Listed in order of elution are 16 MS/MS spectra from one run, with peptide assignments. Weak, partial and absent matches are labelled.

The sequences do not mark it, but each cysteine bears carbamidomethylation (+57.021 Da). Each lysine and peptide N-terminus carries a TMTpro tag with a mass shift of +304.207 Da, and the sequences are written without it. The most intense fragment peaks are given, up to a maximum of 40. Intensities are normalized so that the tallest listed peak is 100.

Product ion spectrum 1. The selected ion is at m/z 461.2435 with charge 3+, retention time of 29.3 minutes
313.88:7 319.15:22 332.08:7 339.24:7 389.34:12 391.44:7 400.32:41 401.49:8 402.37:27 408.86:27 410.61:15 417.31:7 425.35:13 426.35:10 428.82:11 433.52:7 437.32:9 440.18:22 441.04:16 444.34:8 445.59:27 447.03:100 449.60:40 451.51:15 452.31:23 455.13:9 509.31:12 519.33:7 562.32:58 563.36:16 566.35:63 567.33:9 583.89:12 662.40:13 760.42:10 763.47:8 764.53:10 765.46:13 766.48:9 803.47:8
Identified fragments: {"319.15": "y(3)", "408.86": "y(7)^2+", "437.32": "y(8)^2+", "452.31": "b(1)", "509.31": "b(2)", "562.32": "y(5)", "563.36": "y(5) M+1", "566.35": "b(3)", "567.33": "b(3) M+1"}
Candidate: FGGPR[Deamidated]DQGSR (fairly confident)
Modifications: citrullination on R5
Calculated monoisotopic mass: 1380.7071 Da
Matched intensity: 32%
Cleavages seen: 5 of 9
Protein match: RNA-binding protein FUS (FUS, P35637)
Species: Homo sapiens

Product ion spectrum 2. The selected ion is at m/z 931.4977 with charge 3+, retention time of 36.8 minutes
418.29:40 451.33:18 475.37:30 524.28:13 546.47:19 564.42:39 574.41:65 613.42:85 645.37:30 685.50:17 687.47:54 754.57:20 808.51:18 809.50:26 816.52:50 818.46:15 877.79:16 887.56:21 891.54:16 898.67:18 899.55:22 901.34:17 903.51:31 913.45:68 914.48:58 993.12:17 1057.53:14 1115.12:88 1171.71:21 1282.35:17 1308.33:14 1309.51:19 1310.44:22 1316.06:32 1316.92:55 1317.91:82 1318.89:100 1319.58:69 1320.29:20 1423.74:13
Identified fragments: {"451.33": "y(1)", "546.47": "y(2)-H2O", "564.42": "y(2)", "574.41": "b(9)-H2O^2+", "685.50": "y(6)^2+", "808.51": "y(4)", "993.12": "b(13)^2+", "1057.53": "b(14)^2+", "1115.12": "b(15)^2+", "1171.71": "b(16)^2+", "1423.74": "b(11)"}
Candidate: SSASSQQGQEEKEEDLK (leaning)

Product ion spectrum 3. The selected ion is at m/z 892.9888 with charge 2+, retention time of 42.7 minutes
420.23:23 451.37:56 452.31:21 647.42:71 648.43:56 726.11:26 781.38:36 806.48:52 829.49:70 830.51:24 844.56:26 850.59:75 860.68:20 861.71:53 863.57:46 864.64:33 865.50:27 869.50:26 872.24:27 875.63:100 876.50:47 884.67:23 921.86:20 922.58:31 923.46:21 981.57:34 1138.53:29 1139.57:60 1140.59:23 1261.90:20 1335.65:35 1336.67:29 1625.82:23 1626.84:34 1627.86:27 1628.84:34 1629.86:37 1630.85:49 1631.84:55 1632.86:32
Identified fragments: {"420.23": "b(1)", "451.37": "y(1)", "452.31": "y(1) M+1", "647.42": "y(3)", "863.57": "y(5)", "922.58": "b(6)", "923.46": "b(6) M+1", "1138.53": "b(8)"}
Candidate: N[Deamidated]QGSMVSEPVK (doubtful)

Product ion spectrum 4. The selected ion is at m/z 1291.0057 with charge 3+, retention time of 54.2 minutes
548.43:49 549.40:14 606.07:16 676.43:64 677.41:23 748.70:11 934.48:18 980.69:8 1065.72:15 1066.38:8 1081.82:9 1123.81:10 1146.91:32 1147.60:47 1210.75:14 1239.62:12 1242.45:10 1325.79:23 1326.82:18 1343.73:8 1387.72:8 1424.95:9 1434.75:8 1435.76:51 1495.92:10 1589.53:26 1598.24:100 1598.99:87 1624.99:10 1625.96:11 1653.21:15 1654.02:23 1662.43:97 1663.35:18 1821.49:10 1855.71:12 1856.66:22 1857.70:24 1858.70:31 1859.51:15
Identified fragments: {"548.43": "y(2)", "549.40": "y(2) M+1", "606.07": "y(5)^2+", "676.43": "b(4)", "677.41": "b(4) M+1", "748.70": "y(8)^2+", "980.69": "y(3)", "1081.82": "y(4)", "1210.75": "y(5)", "1242.45": "y(17)^2+", "1325.79": "y(6)", "1326.82": "y(6) M+1", "1387.72": "b(11)", "1424.95": "y(7)", "1495.92": "y(8)", "1589.53": "y(24)-H2O^2+", "1598.24": "y(24)^2+", "1624.99": "y(9)", "1625.96": "y(9) M+1", "1662.43": "y(25)^2+ or b(26)^2+"}
Candidate: ATAQPPTETGESSQAEEN[Deamidated]IEAVDETKPK (doubtful); alternatively ATAQPPTETGESSQAEENIEAVDETKPK selected as M+1 (doubtful); alternatively ATAQPPTETGESSQ[Deamidated]AEENIEAVDETKPK (doubtful)

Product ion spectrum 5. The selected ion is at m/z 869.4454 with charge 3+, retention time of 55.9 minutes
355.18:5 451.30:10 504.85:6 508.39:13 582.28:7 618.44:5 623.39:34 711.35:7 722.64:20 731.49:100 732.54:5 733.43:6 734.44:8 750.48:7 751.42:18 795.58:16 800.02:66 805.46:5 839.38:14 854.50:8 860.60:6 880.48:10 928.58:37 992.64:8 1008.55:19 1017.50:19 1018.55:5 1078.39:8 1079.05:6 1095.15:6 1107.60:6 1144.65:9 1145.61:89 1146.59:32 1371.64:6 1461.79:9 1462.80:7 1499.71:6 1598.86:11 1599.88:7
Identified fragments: {"451.30": "y(1)", "504.85": "y(6)^2+", "508.39": "y(2)", "618.44": "y(8)^2+", "623.39": "y(3)", "722.64": "y(10)-H2O^2+", "731.49": "y(10)^2+", "733.43": "y(4)-H2O", "734.44": "y(4)-NH3", "750.48": "b(10)^2+", "751.42": "y(4)", "795.58": "y(11)^2+", "800.02": "b(11)^2+", "854.50": "b(5)", "880.48": "y(5)", "928.58": "b(13)^2+", "992.64": "b(14)^2+", "1008.55": "y(6)", "1017.50": "b(6)", "1018.55": "b(6) M+1", "1078.39": "b(16)^2+", "1095.15": "y(16)^2+", "1107.60": "y(7)", "1145.61": "b(7)", "1146.59": "b(7) M+1", "1371.64": "b(9)", "1461.79": "y(10)", "1462.80": "y(10) M+1", "1499.71": "b(10)", "1598.86": "b(11)", "1599.88": "b(11) M+1"}
Candidate: IGTDYYQPEQVQEQN[Deamidated]GK (confident)
Modifications: deamidation on N15
Calculated monoisotopic mass: 2605.3157 Da
Matched intensity: 90%
Cleavages seen: 12 of 16
Protein match: Interphotoreceptor matrix proteoglycan 2 (IMPG2, Q9BZV3)
Species: Homo sapiens

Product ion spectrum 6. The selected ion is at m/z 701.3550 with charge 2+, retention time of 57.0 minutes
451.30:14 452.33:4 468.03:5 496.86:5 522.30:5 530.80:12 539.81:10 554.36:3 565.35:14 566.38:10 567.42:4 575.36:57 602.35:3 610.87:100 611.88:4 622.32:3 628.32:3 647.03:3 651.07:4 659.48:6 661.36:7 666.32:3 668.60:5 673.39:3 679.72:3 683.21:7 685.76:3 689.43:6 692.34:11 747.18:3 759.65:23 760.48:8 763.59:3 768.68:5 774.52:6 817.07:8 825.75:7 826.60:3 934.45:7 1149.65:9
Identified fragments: {"628.32": "y(6)", "661.36": "b(3)", "692.34": "parent-H2O^2+", "774.52": "b(4)", "934.45": "b(5)", "1149.65": "b(8)"}
Candidate: VEQLCSGAAY (fairly confident)
Modifications: only the fixed ones
Calculated monoisotopic mass: 1400.6931 Da
Matched intensity: 11%
Cleavages seen: 4 of 9
Protein match: Microtubule-associated protein RP/EB family member 2 (MAPRE2, Q15555)
Species: Homo sapiens

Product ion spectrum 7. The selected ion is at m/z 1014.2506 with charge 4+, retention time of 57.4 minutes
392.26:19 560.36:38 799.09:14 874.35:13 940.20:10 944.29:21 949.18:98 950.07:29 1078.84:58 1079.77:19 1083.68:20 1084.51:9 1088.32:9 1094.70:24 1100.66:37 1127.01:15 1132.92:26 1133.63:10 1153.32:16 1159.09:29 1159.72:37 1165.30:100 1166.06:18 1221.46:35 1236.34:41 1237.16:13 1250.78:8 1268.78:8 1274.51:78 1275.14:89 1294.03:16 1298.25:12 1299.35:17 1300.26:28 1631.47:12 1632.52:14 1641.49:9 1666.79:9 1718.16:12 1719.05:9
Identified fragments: {"392.26": "b(1)", "560.36": "b(3)", "874.35": "y(8)-NH3", "940.20": "y(19)-H2O^2+", "944.29": "b(16)^2+", "949.18": "y(19)^2+", "1078.84": "b(19)^2+", "1083.68": "y(22)^2+", "1100.66": "b(9)-H2O or y(33)^3+", "1132.92": "y(34)^3+", "1165.30": "y(35)^3+", "1236.34": "b(35)^3+", "1250.78": "b(23)^2+", "1274.51": "y(25)^2+ or b(36)^3+", "1299.35": "b(24)^2+", "1718.16": "b(33)^2+"}
Candidate: SPAPPPPAVFPAARPEPGDGLSSPAGGSYETGDRDDGR selected as M+2 (fairly confident)
Modifications: only the fixed ones
Calculated monoisotopic mass: 4050.9632 Da
Matched intensity: 55%
Cleavages seen: 9 of 37
Protein match: Myocyte-specific enhancer factor 2D (MEF2D, Q14814)
Species: Homo sapiens

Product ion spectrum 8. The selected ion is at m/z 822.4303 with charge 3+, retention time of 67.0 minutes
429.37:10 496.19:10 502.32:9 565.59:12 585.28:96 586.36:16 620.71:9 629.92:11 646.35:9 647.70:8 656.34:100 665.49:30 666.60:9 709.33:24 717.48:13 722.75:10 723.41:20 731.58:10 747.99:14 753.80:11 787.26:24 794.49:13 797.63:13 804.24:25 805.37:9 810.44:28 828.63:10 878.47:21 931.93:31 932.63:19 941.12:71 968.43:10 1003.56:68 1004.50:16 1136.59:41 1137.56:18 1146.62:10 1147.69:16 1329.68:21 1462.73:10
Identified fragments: {"502.32": "b(9)^2+", "585.28": "y(6)", "586.36": "y(6) M+1", "629.92": "b(12)^2+", "646.35": "b(5)", "656.34": "y(7)", "665.49": "b(13)^2+", "717.48": "b(6)", "810.44": "y(9)", "828.63": "b(17)^2+", "931.93": "b(20)-H2O^2+", "941.12": "b(20)^2+", "968.43": "y(11)", "1003.56": "b(9)", "1004.50": "b(9) M+1", "1136.59": "y(13)", "1137.56": "y(13) M+1", "1329.68": "b(13)", "1462.73": "y(17)"}
Candidate: GAAAAATGQPGTAPAGTPGAPPLAGM (fairly confident)
Modifications: only the fixed ones
Calculated monoisotopic mass: 2464.2705 Da
Matched intensity: 67%
Cleavages seen: 9 of 25
Protein match: Transcription intermediary factor 1-beta (TRIM28, Q13263)
Species: Homo sapiens

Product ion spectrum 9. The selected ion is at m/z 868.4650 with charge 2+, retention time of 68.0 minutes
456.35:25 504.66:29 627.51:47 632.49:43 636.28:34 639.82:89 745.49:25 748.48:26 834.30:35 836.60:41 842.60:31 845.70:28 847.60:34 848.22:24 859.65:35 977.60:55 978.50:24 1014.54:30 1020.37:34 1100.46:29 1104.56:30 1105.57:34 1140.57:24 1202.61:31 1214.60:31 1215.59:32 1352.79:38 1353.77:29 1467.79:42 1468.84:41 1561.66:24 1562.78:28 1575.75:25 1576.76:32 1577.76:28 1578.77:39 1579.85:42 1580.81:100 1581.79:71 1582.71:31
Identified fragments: {"748.48": "b(4)", "859.65": "parent-H2O^2+", "1140.57": "b(7)", "1352.79": "b(9)", "1353.77": "b(9) M+1", "1467.79": "b(10)", "1468.84": "b(10) M+1", "1562.78": "b(11)-H2O", "1580.81": "b(11)", "1581.79": "b(11) M+1"}
Candidate: TEVNYTQLVDLH (doubtful)

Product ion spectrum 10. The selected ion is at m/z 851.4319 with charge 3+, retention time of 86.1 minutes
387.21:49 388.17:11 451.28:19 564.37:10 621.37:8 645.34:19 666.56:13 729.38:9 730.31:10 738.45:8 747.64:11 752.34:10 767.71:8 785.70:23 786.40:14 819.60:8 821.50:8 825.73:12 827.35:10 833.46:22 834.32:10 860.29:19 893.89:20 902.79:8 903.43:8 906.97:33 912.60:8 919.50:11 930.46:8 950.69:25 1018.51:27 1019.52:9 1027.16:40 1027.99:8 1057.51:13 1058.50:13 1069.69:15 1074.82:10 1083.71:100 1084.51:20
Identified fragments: {"387.21": "y(3)", "388.17": "y(3) M+1", "666.56": "b(10)^2+", "730.31": "y(6)", "767.71": "y(13)^2+", "919.50": "b(6)", "930.46": "y(8)", "1027.16": "b(16)^2+", "1058.50": "y(9)", "1083.71": "b(17)^2+"}
Candidate: TDLDGLVQQGYQSLN[Deamidated]DIPDR (leaning)

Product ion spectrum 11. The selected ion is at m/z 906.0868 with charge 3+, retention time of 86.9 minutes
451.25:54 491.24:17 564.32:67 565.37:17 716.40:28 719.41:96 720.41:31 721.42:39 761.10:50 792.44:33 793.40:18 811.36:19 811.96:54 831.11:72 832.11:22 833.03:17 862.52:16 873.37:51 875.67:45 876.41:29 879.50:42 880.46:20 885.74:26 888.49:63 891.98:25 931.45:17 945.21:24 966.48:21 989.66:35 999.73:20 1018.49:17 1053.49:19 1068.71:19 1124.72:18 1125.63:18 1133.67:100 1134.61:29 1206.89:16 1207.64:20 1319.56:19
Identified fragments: {"451.25": "y(3)", "491.24": "b(1)", "564.32": "y(4)", "565.37": "y(4) M+1", "719.41": "b(3)", "720.41": "b(3) M+1", "721.42": "y(5)", "792.44": "y(6)", "793.40": "y(6) M+1", "862.52": "y(7)-NH3", "875.67": "b(12)^2+", "879.50": "y(7)", "880.46": "y(7) M+1", "931.45": "b(5)", "966.48": "y(8)", "989.66": "b(15)-H2O^2+", "999.73": "y(17)^2+", "1018.49": "b(6)", "1053.49": "y(9)", "1124.72": "b(17)-H2O^2+", "1133.67": "b(17)^2+", "1206.89": "b(18)^2+", "1319.56": "b(8)"}
Candidate: WDLPDSDWDNDSSSAR[Deamidated]LFER (fairly confident)
Modifications: citrullination on R16
Calculated monoisotopic mass: 2715.2373 Da
Matched intensity: 58%
Cleavages seen: 13 of 19
Protein match: Spectrin beta chain, non-erythrocytic 2 (SPTBN2, O15020)
Species: Homo sapiens

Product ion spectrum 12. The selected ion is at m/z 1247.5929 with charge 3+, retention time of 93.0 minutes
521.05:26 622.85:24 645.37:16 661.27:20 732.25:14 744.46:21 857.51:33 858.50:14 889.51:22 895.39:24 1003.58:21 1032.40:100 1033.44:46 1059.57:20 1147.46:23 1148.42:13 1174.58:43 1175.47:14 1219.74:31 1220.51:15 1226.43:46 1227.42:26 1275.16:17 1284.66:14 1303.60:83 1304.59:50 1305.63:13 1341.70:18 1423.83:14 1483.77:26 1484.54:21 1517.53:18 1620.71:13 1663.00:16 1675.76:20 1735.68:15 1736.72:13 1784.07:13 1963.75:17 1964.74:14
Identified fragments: {"622.85": "y(10)^2+", "645.37": "b(4)", "661.27": "y(5)", "732.25": "y(6)", "744.46": "b(5)", "857.51": "b(6)", "858.50": "b(6) M+1", "889.51": "y(14)^2+", "895.39": "y(7)", "1003.58": "y(16)^2+", "1032.40": "y(8)", "1033.44": "y(8) M+1", "1059.57": "b(8)", "1147.46": "y(9)", "1148.42": "y(9) M+1", "1174.58": "b(9)", "1175.47": "b(9) M+1", "1219.74": "y(20)^2+", "1226.43": "y(10)-H2O", "1227.42": "y(10)-H2O M+1", "1275.16": "y(21)-H2O^2+", "1303.60": "b(10)", "1304.59": "b(10) M+1", "1341.70": "y(22)^2+", "1423.83": "b(23)^2+", "1517.53": "y(12)", "1620.71": "b(13)", "1663.00": "b(27)^2+", "1735.68": "b(14)", "1736.72": "b(14) M+1", "1784.07": "b(29)^2+"}
Candidate: SPGVVISDDEPGYDLDLFCIPN[Deamidated]HYAEDLER (fairly confident)
Modifications: deamidation on N22
Calculated monoisotopic mass: 3739.7524 Da
Matched intensity: 84%
Cleavages seen: 18 of 29
Protein match: Hypoxanthine-guanine phosphoribosyltransferase (HPRT1, P00492)
Species: Homo sapiens

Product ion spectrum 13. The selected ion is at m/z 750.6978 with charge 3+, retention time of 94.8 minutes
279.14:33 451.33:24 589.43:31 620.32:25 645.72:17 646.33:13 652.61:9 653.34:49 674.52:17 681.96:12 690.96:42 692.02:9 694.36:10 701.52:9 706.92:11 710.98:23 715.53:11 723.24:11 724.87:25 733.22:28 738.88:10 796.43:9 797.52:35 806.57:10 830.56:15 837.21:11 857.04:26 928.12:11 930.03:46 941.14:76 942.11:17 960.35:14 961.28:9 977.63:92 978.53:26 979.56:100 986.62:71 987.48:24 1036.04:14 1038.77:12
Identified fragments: {"279.14": "y(2)", "589.43": "b(8)^2+", "645.72": "b(9)^2+", "674.52": "b(10)^2+", "724.87": "b(11)^2+", "797.52": "b(12)-H2O^2+", "806.57": "b(12)^2+", "830.56": "b(5)-H2O", "857.04": "b(13)^2+", "928.12": "b(14)-H2O^2+", "960.35": "y(8)", "961.28": "y(8) M+1", "977.63": "b(6) or b(15)-H2O^2+", "986.62": "b(15)^2+"}
Candidate: IEEATEEALGTYTCVPY (tentative)

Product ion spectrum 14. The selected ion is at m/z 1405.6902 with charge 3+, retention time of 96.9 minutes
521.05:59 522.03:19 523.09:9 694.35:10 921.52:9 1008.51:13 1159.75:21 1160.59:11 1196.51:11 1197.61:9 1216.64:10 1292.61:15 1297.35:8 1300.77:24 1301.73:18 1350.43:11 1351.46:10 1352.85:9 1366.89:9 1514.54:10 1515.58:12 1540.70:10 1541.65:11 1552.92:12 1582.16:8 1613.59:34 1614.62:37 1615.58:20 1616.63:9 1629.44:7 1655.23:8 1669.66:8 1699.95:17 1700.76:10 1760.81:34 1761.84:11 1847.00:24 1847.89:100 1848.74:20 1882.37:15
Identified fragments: {"521.05": "b(7)^2+", "694.35": "y(3)", "921.52": "y(5)", "1008.51": "y(6)", "1159.75": "b(19)^2+", "1196.51": "y(8)", "1197.61": "y(8) M+1", "1300.77": "y(21)^2+", "1350.43": "y(22)^2+", "1514.54": "b(11)", "1515.58": "b(11) M+1", "1540.70": "y(11)", "1541.65": "y(11) M+1", "1552.92": "b(26)^2+", "1613.59": "b(12)", "1614.62": "b(12) M+1", "1669.66": "y(12)", "1760.81": "b(30)^2+"}
Candidate: EGSAFEDDDMLVSTTTSNLLLESEQSTSNLNEK selected as M+2 (leaning); alternatively EGSAFEDDDMLVSTTTSN[Deamidated]LLLESEQSTSNLNEK selected as M+1 (doubtful)
Deamidation and a 13C precursor both add about 1 Da.
Protein match: Double-strand-break repair protein rad21 homolog (RAD21, O60216)
Species: Homo sapiens

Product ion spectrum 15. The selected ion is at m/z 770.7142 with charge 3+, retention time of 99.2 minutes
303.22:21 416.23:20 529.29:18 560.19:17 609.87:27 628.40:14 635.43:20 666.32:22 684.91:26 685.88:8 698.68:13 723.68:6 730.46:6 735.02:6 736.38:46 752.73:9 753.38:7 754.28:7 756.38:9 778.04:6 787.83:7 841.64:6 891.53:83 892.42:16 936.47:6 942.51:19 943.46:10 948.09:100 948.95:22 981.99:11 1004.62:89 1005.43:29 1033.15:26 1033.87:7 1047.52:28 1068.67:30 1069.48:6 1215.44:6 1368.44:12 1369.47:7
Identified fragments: {"303.22": "y(3)", "416.23": "y(4)", "529.29": "y(5)", "628.40": "y(6)", "635.43": "b(8)^2+", "684.91": "b(9)^2+", "756.38": "y(7)", "778.04": "b(10)^2+", "891.53": "b(12)^2+", "942.51": "y(8)", "943.46": "y(8) M+1", "948.09": "b(13)^2+", "1004.62": "b(14)^2+", "1033.15": "b(15)^2+", "1068.67": "b(16)^2+", "1368.44": "b(9)", "1369.47": "b(9) M+1"}
Candidate: MN[Deamidated]SEEEDEVWQVIIGAR (leaning)

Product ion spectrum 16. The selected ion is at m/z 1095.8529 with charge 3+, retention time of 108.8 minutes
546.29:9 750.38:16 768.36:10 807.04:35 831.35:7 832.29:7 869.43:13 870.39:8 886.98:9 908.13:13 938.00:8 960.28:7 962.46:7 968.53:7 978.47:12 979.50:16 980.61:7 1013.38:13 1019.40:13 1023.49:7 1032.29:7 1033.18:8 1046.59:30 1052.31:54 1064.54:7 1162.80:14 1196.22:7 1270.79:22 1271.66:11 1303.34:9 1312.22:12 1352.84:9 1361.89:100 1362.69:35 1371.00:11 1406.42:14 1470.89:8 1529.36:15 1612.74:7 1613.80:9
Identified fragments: {"546.29": "y(5)", "750.38": "b(4)-H2O or b(11)^2+", "768.36": "b(4)", "807.04": "b(12)^2+", "869.43": "b(5)", "870.39": "b(5) M+1", "886.98": "b(13)^2+", "962.46": "y(9)", "968.53": "b(14)^2+", "1032.29": "b(15)^2+", "1162.80": "b(17)^2+", "1270.79": "b(19)^2+", "1312.22": "b(20)-H2O^2+", "1361.89": "b(21)-H2O^2+", "1371.00": "b(21)^2+", "1406.42": "b(22)^2+", "1470.89": "b(23)^2+", "1612.74": "b(12)", "1613.80": "b(12) M+1"}
Candidate: SYNVTN[Deamidated]GTDNQICYQIFDTTVAEDVI (tentative); alternatively SYNVTNGTDN[Deamidated]QICYQIFDTTVAEDVI (doubtful)
Positional isomers that this scan does not fully resolve.

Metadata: Species: Homo sapiens. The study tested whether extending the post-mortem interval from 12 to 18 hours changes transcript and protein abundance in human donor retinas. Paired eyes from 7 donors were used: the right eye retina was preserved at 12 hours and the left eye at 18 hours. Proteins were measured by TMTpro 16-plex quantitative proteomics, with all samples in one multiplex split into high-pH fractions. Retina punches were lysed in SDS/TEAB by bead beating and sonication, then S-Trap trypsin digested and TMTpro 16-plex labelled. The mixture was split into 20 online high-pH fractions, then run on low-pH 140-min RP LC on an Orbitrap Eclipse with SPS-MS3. The protein sample was treated with trypsin for digestion. The measurements used Orbitrap Eclipse as the mass spectrometer and CID for fragmentation. Fragment masses are of low resolution, good to about 0.5 m/z.